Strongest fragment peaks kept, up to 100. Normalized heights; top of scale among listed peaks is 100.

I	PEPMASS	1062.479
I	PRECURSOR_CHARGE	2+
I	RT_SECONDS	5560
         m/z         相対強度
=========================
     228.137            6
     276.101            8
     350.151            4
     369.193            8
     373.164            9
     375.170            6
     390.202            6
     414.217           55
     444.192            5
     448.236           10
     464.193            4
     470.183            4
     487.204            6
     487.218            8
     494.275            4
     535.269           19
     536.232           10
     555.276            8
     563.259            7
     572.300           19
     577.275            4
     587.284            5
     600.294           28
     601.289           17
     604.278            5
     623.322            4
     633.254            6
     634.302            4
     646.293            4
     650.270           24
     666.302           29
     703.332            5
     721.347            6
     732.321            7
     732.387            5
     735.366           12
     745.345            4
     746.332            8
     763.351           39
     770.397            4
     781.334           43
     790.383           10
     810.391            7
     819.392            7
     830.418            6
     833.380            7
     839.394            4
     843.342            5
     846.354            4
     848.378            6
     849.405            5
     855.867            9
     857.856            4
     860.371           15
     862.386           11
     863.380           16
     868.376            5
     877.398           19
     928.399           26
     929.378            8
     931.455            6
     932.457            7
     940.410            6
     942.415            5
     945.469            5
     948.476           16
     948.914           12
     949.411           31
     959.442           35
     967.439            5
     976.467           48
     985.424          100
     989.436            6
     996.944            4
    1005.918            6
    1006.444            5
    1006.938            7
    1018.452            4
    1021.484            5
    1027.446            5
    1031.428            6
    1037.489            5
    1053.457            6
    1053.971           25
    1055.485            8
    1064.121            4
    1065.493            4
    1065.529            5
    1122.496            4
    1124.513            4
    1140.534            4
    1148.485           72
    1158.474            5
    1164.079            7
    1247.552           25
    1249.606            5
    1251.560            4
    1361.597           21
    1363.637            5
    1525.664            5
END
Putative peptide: INWWYNVYGFDMSC(+57.02)IR
Confidence: near certain
Modifications: carbamidomethylation on C14
Elemental formula: C99H134N24O25S2
Bonds covered: 12 of 15
Peak assignments: 985.42 [y8], 1148.49 [y9], 414.22 [b3], 976.47 [b7], 781.33 [y6], 763.35 [b5], 959.44 [b7-NH3], 666.30 [y5], 600.29 [b4], 928.40 [y7], 1247.55 [y10], 1053.97 [prec-NH3^2+], 650.27 [internal-NWWY], 1361.60 [y11], 535.27 [y4], 572.30 [a4], 877.40 [b6], 948.48 [a7], 860.37 [b6-NH3], 735.37 [a5], 948.91 [y14^2+], 448.24 [y3], 536.23 [internal-WWY], 855.87 [y13^2+], 373.16 [internal-WW], 746.33 [b5-NH3], 563.26 [internal-WYNV], 940.41 [y14-NH3^2+], 228.14 [b2], 849.41 [a6], 464.19 [internal-WYN], 350.15 [internal-WY], 745.35 [b5-H2O], 1122.50 [b8-NH3]

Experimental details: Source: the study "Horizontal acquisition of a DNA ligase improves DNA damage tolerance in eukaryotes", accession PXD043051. The sample comes from Adineta vaga. The sample: material: whole animal soluble protein extract. Proteolysis: trypsin. These spectra were measured on timsTOF Pro.